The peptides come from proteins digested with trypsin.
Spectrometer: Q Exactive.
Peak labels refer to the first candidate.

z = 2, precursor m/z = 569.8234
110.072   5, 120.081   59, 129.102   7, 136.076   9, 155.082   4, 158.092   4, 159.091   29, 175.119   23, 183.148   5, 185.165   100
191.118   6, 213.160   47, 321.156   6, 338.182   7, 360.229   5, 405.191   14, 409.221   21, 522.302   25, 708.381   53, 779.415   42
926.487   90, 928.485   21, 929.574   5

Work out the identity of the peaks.
175.119,y1
338.182,y2
409.221,y3
522.302,y4
708.381,y5
779.415,y6
926.487,y7
213.160,b2
360.229,b3
158.092,y1-NH3
321.156,y2-NH3
185.165,a2
405.191,int. FAW
120.081,F immonium
136.076,Y immonium
159.091,W immonium

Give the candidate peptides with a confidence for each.
VIFAWLAYR
Estimated probability: 99%
Runners-up: none

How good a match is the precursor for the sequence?
Calculated m/z 569.8240 implies an error of -1.1 ppm.